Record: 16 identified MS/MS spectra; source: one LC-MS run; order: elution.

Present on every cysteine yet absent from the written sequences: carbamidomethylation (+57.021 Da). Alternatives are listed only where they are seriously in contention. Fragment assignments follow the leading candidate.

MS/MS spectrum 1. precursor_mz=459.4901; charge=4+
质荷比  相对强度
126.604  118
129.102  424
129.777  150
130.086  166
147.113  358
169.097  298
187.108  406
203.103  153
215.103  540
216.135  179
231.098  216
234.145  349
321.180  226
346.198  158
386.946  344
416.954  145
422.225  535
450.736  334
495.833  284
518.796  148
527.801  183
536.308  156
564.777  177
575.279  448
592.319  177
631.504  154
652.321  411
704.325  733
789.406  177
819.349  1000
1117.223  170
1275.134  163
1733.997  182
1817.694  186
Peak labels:
m/z 147.113: y1
m/z 234.145: y2
m/z 321.180: y3
m/z 422.225: y4
m/z 652.321: y6
m/z 129.102: b2++
m/z 527.801: b10++
m/z 592.319: b11++
m/z 130.086: y1-NH3
m/z 216.135: y2-H2O
m/z 203.103: y4-NH3++
m/z 518.796: b10-H2O++
Potential peptides:
  KKEEAKPAATETETSSK, probability 0.90
Explained intensity: 34%
Organism: Saccharomyces cerevisiae

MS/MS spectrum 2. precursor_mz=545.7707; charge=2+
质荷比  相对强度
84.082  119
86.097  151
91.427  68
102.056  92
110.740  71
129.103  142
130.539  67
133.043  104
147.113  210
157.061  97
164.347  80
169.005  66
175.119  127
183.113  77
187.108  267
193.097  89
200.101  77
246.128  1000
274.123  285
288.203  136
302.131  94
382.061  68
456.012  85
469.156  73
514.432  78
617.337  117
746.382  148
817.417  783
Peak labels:
m/z 175.119: y1
m/z 617.337: y5
m/z 746.382: y6
m/z 817.417: y7
m/z 274.123: b2
m/z 133.043: a1
m/z 246.128: a2
m/z 86.097: imm(L/I)
m/z 102.056: imm(E)
Potential peptides:
  CIAENTQVR, probability 0.99
Explained intensity: 59%
Organism: Saccharomyces cerevisiae

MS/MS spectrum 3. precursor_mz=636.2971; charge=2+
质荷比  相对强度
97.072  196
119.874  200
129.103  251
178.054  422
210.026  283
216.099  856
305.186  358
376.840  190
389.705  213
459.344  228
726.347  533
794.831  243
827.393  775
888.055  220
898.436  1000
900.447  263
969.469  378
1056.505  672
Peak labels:
m/z 726.347: y6
m/z 827.393: y7
m/z 898.436: y8
m/z 969.469: y9
m/z 1056.505: y10
m/z 216.099: b2
Potential peptides:
  TNSAATFSSTER, probability 0.90
Explained intensity: 58%
Organism: Saccharomyces cerevisiae

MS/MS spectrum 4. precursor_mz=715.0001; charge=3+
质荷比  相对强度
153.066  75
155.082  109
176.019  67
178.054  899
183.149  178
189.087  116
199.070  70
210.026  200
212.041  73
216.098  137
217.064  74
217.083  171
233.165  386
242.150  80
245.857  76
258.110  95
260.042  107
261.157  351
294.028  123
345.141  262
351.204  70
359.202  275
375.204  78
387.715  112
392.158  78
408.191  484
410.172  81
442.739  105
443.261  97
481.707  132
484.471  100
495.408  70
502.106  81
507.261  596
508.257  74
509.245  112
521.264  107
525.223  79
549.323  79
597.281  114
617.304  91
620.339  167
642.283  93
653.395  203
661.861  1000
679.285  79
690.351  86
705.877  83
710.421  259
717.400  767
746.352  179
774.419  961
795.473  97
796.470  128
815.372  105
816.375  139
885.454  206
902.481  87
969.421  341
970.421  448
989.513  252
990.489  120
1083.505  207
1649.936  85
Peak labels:
m/z 408.191: y3
m/z 507.261: y4
m/z 620.339: y5
m/z 717.400: y6
m/z 359.202: y6++
m/z 774.419: y7
m/z 387.715: y7++
m/z 902.481: y8
m/z 989.513: y9
m/z 261.157: b2
m/z 375.204: b3
m/z 617.304: b5
m/z 746.352: b6
m/z 443.261: y4-CH4SO
m/z 710.421: y7-CH4SO
m/z 885.454: y8-NH3
m/z 815.372: b7-H2O
m/z 233.165: a2
m/z 345.141: int QES
Potential peptides:
  FLNNQESM[+15.9949]SSSQGPIVM[+15.9949]NK, probability 0.99
Explained intensity: 45%
Organism: Saccharomyces cerevisiae

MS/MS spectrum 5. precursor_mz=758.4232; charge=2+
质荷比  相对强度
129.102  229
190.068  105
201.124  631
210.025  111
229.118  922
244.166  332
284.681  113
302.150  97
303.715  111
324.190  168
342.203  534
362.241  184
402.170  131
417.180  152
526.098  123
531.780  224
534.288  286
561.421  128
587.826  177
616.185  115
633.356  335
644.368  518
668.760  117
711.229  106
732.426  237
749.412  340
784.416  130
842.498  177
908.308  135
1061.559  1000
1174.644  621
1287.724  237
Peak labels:
m/z 362.241: y3
m/z 534.288: y5
m/z 633.356: y6
m/z 732.426: y7
m/z 1061.559: y10
m/z 1174.644: y11
m/z 587.826: y11++
m/z 1287.724: y12
m/z 644.368: y12++
m/z 229.118: b2
m/z 342.203: b3
m/z 784.416: b7
m/z 129.102: y1-H2O
m/z 324.190: b3-H2O
m/z 201.124: a2
m/z 749.412: prec-H2O++
Potential peptides:
  EVLLSNQVVGDSKK, probability 0.99
Explained intensity: 74%
Organism: Saccharomyces cerevisiae

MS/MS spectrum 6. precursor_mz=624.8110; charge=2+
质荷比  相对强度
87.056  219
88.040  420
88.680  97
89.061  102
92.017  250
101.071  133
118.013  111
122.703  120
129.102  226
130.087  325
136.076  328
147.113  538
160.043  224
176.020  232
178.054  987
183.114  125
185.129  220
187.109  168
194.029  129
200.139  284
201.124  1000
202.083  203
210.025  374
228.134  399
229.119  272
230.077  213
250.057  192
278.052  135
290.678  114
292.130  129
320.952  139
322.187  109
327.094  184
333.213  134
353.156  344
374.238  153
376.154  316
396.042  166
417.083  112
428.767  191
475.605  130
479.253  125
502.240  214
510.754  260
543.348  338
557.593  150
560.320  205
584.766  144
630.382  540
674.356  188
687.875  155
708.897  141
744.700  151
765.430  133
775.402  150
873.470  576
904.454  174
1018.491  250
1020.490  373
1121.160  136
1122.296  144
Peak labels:
m/z 147.113: y1
m/z 333.213: y3
m/z 543.348: y5
m/z 630.382: y6
m/z 873.470: y8
m/z 510.754: y9++
m/z 229.119: b2
m/z 376.154: b3
m/z 129.102: y1-H2O
m/z 130.087: y1-NH3
m/z 502.240: y9-NH3++
m/z 88.040: a1
m/z 201.124: a2
m/z 87.056: imm(N)
Potential peptides:
  DIM[+15.9949]NESPISVK, probability 0.99
Explained intensity: 36%
Organism: Saccharomyces cerevisiae

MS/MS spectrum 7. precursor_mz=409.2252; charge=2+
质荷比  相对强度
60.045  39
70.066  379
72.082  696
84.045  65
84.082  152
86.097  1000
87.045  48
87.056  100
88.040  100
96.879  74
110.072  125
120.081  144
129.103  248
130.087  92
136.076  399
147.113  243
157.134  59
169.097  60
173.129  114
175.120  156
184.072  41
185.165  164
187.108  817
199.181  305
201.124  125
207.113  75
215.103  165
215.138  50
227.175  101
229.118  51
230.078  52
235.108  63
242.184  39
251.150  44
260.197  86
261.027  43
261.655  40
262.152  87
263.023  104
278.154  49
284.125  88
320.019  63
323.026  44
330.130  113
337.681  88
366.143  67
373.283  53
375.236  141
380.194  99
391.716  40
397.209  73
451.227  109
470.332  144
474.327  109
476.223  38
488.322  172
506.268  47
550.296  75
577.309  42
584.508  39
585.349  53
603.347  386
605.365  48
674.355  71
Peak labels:
m/z 175.120: y1
m/z 262.152: y2
m/z 375.236: y3
m/z 488.322: y4
m/z 603.347: y5
m/z 215.103: b2
m/z 330.130: b3
m/z 88.040: a1
m/z 187.108: a2
m/z 173.129: int LS-CO
m/z 199.181: int LL-CO
m/z 201.124: int LS
m/z 227.175: int LL
m/z 229.118: int DL
m/z 60.045: imm(S)
m/z 72.082: imm(V)
m/z 86.097: imm(L/I)
Potential peptides:
  DVDLLSR, probability 0.98
Explained intensity: 51%
Organism: Saccharomyces cerevisiae

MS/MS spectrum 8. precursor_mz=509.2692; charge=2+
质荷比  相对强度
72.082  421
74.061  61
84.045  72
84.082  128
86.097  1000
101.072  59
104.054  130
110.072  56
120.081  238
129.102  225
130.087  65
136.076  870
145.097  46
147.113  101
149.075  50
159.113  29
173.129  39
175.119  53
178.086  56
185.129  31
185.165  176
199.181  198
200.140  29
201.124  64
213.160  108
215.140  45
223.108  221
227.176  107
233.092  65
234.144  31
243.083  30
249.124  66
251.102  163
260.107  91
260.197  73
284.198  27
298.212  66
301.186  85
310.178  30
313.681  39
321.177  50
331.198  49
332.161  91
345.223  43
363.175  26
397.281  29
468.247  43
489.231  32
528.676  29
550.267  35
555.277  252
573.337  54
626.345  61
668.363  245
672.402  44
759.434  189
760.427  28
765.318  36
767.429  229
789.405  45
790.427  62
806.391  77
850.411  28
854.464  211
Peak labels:
m/z 147.113: y1
m/z 234.144: y2
m/z 321.177: y3
m/z 468.247: y4
m/z 555.277: y5
m/z 668.363: y6
m/z 767.429: y7
m/z 854.464: y8
m/z 251.102: b2
m/z 129.102: y1-H2O
m/z 130.087: y1-NH3
m/z 233.092: b2-H2O
m/z 332.161: b3-H2O
m/z 223.108: a2
m/z 173.129: int IS-CO
m/z 185.165: int VI-CO
m/z 201.124: int IS
m/z 213.160: int VI
m/z 72.082: imm(V)
m/z 84.082: imm(K-NH3)
m/z 86.097: imm(L/I)
m/z 120.081: imm(F)
m/z 136.076: imm(Y)
Potential peptides:
  YSVISFSSK, probability 0.99
Explained intensity: 68%
Organism: Saccharomyces cerevisiae

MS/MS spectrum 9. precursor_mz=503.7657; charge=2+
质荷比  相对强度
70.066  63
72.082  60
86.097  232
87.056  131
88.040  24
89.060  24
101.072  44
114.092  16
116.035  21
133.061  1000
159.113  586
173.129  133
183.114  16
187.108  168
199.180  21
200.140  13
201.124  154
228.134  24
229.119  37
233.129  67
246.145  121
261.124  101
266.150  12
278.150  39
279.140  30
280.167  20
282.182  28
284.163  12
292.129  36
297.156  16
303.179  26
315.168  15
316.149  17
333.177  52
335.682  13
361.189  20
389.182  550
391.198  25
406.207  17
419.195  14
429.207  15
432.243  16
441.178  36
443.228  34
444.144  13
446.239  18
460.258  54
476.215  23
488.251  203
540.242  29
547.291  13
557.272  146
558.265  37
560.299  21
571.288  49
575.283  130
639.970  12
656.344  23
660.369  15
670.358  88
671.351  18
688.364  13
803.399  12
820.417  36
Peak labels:
m/z 333.177: y3
m/z 432.243: y4
m/z 228.134: b3
m/z 476.215: b5
m/z 575.283: b6
m/z 315.168: y3-H2O
m/z 316.149: y3-NH3
m/z 557.272: b6-H2O
m/z 656.344: b7-H2O
m/z 87.056: a2
m/z 200.140: a3
m/z 547.291: a6
m/z 72.082: imm(V)
m/z 86.097: imm(L/I)
Potential peptides:
  GGIM[+15.9949]TVVGEK, probability 0.90
Explained intensity: 18%
Organism: Saccharomyces cerevisiae

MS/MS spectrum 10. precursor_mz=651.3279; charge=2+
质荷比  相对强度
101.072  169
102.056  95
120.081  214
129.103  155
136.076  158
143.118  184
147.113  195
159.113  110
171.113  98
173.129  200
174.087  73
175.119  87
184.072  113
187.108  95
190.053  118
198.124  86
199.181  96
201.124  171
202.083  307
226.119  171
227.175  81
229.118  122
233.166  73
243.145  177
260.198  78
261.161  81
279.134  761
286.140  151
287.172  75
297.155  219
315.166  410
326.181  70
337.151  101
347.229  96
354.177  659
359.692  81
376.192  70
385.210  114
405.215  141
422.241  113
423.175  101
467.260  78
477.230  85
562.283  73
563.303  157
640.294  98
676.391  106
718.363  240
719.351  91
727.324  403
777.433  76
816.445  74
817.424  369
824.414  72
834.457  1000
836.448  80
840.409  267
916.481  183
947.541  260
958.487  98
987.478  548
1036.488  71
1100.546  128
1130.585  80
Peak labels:
m/z 147.113: y1
m/z 477.230: y4
m/z 640.294: y5
m/z 727.324: y6
m/z 840.409: y7
m/z 987.478: y8
m/z 202.083: b2
m/z 315.166: b3
m/z 129.103: y1-H2O
m/z 184.072: b2-H2O
m/z 297.155: b3-H2O
m/z 174.087: a2
m/z 287.172: a3
m/z 120.081: imm(F)
m/z 136.076: imm(Y)
Potential peptides:
  NSIFISYDNTK, probability 0.90
Explained intensity: 29%
Organism: Saccharomyces cerevisiae

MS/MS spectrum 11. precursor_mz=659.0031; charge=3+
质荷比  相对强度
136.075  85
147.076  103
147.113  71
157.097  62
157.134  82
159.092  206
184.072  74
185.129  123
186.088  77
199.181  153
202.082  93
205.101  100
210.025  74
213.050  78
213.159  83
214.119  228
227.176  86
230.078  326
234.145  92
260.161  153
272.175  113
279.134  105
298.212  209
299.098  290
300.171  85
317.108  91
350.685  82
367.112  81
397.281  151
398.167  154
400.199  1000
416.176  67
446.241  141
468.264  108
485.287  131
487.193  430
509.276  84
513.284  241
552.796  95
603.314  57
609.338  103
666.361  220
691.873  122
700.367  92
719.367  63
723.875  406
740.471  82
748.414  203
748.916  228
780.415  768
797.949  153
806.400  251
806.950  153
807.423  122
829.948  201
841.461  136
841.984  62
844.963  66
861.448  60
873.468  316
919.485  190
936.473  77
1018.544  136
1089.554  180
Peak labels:
m/z 147.113: y1
m/z 234.145: y2
m/z 861.448: y8
m/z 509.276: y9++
m/z 552.796: y10++
m/z 609.338: y11++
m/z 666.361: y12++
m/z 723.875: y13++
m/z 780.415: y14++
m/z 829.948: y15++
m/z 873.468: y16++
m/z 230.078: b2
m/z 317.108: b3
m/z 416.176: b4
m/z 691.873: y13-CH4SO++
m/z 748.414: y14-CH4SO++
m/z 797.949: y15-CH4SO++
m/z 841.461: y16-CH4SO++
m/z 213.050: b2-NH3
m/z 299.098: b3-H2O
m/z 398.167: b4-H2O
m/z 202.082: a2
m/z 748.916: y14-CH4SO++ isotope
Potential peptides:
  NDSVLDNLSRPQLAAM[+15.9949]SK, probability 0.99
Explained intensity: 42%
Organism: Saccharomyces cerevisiae

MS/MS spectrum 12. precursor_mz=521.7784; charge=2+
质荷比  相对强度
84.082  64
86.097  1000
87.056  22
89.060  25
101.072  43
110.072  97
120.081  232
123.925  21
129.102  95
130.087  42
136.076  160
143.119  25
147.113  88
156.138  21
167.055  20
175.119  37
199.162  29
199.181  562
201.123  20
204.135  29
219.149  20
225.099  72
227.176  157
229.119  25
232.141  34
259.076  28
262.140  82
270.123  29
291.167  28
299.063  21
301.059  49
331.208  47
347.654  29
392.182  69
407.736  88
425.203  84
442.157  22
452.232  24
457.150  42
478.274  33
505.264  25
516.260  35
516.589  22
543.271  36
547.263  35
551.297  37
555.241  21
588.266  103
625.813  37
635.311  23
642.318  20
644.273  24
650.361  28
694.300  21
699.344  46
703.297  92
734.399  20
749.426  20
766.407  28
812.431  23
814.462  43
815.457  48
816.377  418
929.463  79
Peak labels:
m/z 147.113: y1
m/z 262.140: y2
m/z 425.203: y3
m/z 588.266: y4
m/z 703.297: y5
m/z 816.377: y6
m/z 929.463: y7
m/z 227.176: b2
m/z 129.102: y1-H2O
m/z 130.087: y1-NH3
m/z 199.181: a2
m/z 201.123: int LD-CO
m/z 229.119: int LD
m/z 392.182: int LDY
m/z 505.264: int ILDY
m/z 555.241: int LDYY
m/z 84.082: imm(K-NH3)
m/z 86.097: imm(L/I)
m/z 136.076: imm(Y)
Potential peptides:
  IILDYYDK, probability 0.99
Explained intensity: 65%
Organism: Saccharomyces cerevisiae

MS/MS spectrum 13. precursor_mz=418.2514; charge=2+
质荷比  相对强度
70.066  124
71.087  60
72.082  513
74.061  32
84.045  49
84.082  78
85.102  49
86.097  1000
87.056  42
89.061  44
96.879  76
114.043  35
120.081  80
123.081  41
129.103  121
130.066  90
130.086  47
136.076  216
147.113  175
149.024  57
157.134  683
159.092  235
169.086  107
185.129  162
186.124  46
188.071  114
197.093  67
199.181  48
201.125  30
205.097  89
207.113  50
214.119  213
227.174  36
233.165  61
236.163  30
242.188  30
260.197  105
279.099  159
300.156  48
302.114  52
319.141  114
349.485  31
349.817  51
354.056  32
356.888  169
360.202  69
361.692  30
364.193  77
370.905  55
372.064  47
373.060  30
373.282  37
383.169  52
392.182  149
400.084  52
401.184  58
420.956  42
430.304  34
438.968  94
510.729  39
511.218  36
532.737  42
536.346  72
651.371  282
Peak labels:
m/z 147.113: y1
m/z 260.197: y2
m/z 373.282: y3
m/z 536.346: y4
m/z 651.371: y5
m/z 185.129: b2
m/z 300.156: b3
m/z 129.103: y1-H2O
m/z 130.086: y1-NH3
m/z 242.188: y2-H2O
m/z 157.134: a2
m/z 199.181: int LL-CO
m/z 227.174: int LL
m/z 279.099: int DY
m/z 392.182: int LDY
m/z 84.082: imm(K-NH3)
m/z 86.097: imm(L/I)
m/z 136.076: imm(Y)
Potential peptides:
  ALDYLLK, probability 0.99
Explained intensity: 49%
Organism: Saccharomyces cerevisiae

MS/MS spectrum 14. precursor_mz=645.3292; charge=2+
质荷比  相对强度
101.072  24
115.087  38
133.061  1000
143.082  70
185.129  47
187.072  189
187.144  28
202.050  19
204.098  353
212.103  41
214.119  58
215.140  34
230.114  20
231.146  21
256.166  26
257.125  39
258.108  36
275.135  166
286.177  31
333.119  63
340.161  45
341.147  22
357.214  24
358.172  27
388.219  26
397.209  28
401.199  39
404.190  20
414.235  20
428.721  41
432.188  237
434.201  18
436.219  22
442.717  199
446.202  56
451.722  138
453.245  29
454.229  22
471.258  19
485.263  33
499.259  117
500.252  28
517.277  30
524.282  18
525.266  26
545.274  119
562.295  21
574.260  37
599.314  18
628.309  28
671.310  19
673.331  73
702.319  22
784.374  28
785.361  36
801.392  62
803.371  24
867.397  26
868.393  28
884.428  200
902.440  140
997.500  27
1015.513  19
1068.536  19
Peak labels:
m/z 432.188: b3
m/z 545.274: b4
m/z 673.331: b5
m/z 801.392: b6
m/z 401.199: b6++
m/z 358.172: y3-H2O
m/z 471.258: y4-H2O
m/z 599.314: y5-H2O
m/z 404.190: a3
m/z 517.277: a4
m/z 101.072: imm(Q)
Potential peptides:
  [+42.0106]-M[+15.9949]NKIQQINDK, probability 0.90
Explained intensity: 15%
Organism: Saccharomyces cerevisiae

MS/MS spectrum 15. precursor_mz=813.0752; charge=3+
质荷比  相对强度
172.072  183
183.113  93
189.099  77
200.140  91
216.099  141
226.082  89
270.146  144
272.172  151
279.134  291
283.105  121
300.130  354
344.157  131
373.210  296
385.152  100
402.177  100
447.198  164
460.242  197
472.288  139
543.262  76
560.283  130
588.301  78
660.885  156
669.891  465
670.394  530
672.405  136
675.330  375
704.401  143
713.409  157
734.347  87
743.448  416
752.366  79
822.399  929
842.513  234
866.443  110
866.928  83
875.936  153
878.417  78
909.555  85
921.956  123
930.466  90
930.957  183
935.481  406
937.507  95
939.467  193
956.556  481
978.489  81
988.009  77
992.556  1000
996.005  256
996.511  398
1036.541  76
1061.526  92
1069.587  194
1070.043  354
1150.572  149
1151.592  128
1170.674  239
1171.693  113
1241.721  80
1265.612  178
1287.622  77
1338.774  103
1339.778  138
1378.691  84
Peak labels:
m/z 373.210: y3
m/z 460.242: y4
m/z 588.301: y5
m/z 675.330: y6
m/z 822.399: y7
m/z 935.481: y8
m/z 1036.541: y9
m/z 1150.572: y10
m/z 1265.612: y11
m/z 1378.691: y12
m/z 939.467: y16++
m/z 996.005: y17++
m/z 172.072: b2
m/z 300.130: b3
m/z 447.198: b4
m/z 560.283: b5
m/z 1287.622: b11
m/z 866.928: y15-NH3++
m/z 930.466: y16-H2O++
m/z 930.957: y16-NH3++
m/z 283.105: b3-NH3
m/z 543.262: b5-NH3
m/z 996.511: y17++ isotope
Potential peptides:
  GNQFLQENKLDNTLFSQSPEK, probability 0.99
Explained intensity: 40%
Organism: Saccharomyces cerevisiae

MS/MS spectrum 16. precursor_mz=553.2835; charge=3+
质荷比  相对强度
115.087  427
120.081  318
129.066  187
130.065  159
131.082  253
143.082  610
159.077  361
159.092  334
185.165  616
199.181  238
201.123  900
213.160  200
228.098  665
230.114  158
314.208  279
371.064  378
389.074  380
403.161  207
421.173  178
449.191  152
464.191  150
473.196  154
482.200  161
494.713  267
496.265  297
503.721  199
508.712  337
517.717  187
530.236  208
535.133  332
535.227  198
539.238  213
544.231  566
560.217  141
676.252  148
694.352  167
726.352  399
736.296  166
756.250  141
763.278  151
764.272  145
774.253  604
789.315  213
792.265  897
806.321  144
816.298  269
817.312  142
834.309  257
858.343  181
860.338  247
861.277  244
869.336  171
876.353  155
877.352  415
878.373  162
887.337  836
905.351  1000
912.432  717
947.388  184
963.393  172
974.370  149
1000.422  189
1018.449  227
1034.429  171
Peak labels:
m/z 496.265: y4
m/z 726.352: y6
m/z 912.432: y7
m/z 213.160: b2
m/z 185.165: a2
m/z 120.081: imm(F)
m/z 159.092: imm(W)
Potential peptides:
  LVDASFIWTEPHSR, probability 0.90
Explained intensity: 15%
Organism: Saccharomyces cerevisiae

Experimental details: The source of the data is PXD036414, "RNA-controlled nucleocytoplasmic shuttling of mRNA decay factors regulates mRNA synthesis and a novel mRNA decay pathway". Organism of origin: Saccharomyces cerevisiae. Sample details: treatment: anti-FLAG pull-down (bait Xrn1-FLAG); extract: SDS-PAGE in-gel tryptic digest. The proteins had been digested by trypsin. Tandem mass spectra were obtained on Q Exactive by means of HCD fragmentation.